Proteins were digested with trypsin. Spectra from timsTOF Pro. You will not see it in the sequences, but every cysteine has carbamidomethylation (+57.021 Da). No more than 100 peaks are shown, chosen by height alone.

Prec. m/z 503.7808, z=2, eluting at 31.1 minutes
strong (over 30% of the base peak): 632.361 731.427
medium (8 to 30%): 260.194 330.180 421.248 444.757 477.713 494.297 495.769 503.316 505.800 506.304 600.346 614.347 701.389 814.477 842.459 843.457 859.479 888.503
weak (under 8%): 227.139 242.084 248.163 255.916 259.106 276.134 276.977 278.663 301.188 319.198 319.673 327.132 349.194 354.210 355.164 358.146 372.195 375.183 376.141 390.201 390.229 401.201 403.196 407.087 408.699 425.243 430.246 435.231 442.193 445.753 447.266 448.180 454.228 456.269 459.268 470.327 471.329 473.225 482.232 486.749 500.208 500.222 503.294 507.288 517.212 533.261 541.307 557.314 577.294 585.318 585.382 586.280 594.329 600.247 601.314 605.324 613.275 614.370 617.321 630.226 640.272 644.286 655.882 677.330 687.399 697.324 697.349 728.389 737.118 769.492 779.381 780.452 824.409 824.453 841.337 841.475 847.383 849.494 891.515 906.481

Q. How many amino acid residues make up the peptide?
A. 9 residues in total.

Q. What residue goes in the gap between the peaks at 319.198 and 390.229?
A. That is a gap of 71.031, so it matches alanine (A) (residue mass 71.037).

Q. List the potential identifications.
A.
- FQVEIAATK (0.99)

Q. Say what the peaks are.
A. 248.16 is y2; 259.11 is b2-NH3; 276.13 is b2; 301.19 is y3-H2O; 319.20 is y3; 390.23 is y4; 421.25 is y8-H2O++; 430.25 is y8++; 614.35 is y6-H2O; 617.32 is b5; 632.36 is y6; 731.43 is y7; 841.48 is y8-H2O; 842.46 is y8-NH3; 843.46 is y8-NH3 isotope; 859.48 is y8

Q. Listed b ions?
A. b2 and b5.

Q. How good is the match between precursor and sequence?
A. The deviation from the calculated m/z of 503.7820 is -2.4 ppm.

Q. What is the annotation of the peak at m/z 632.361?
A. m/z 632.361 is due to y6, that is, the last 6 residues (EIAATK), charge 1+.

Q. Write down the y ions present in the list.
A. y2, y3, y4, y6, y7 and y8.